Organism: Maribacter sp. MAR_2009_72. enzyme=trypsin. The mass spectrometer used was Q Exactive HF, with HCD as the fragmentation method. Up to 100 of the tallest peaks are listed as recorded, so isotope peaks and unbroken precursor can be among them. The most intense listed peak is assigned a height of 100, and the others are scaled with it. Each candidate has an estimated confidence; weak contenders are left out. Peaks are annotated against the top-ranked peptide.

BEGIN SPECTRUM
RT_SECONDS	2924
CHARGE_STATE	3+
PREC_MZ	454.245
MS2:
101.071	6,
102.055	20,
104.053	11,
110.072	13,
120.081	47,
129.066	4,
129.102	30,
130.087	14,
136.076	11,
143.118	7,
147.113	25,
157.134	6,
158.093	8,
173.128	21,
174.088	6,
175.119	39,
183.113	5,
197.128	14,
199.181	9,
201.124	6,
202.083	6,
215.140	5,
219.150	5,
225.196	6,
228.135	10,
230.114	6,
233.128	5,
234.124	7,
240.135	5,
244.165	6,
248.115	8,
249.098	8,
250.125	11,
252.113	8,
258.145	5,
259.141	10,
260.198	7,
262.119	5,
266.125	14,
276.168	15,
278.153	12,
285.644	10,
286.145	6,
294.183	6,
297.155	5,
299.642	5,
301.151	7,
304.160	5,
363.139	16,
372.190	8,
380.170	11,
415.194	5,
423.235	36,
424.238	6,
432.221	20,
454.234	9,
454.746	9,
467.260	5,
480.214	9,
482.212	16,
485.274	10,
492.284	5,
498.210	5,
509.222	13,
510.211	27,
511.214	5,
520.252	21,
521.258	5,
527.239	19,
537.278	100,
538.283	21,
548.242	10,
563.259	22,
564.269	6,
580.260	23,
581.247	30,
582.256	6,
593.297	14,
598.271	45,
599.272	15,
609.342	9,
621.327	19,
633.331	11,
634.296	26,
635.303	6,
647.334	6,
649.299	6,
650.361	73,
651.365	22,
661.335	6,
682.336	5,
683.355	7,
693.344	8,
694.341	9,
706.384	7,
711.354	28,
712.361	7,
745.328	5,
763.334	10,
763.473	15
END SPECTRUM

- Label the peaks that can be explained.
  y1 at 175.119, y2 at 276.168, y3 at 423.235, y4 at 537.278, y5 at 650.361, b2 at 266.125, b3 at 380.170, b4 at 527.239, b5 at 598.271, b5 2+ at 299.642, b6 at 711.354, y1-NH3 at 158.093, y2-NH3 at 259.141, y4-NH3 at 520.252, y5-NH3 at 633.331, b2-H2O at 248.115, b2-NH3 at 249.098, b3-NH3 at 363.139, b4-H2O at 509.222, b4-NH3 at 510.211, b5-H2O at 580.260, b5-NH3 at 581.247, b6-H2O at 693.344, b6-NH3 at 694.341, a1 at 101.071, internal LN at 228.135, internal NF-CO at 234.124, internal NF at 262.119, imm(H) at 110.072, imm(F) at 120.081, y3 M+1 at 424.238, b4-NH3 M+1 at 511.214, y4-NH3 M+1 at 521.258, y4 M+1 at 538.283, b5-NH3 M+1 at 582.256, b5 M+1 at 599.272, y5 M+1 at 651.365, b6 M+1 at 712.361

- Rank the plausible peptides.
  QHNFAILNFTR
Confidence: good, 90%

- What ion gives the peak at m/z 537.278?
  The ion y4 gives the peak at m/z 537.278; it corresponds to the last 4 residues (NFTR), charge 1+.

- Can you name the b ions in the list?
  b2, b3, b4, b5 and b6.

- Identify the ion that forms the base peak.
  The peak at m/z 537.278 is y4: the last 4 residues (NFTR), charge 1+.

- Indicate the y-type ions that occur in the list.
  y1, y2, y3, y4 and y5.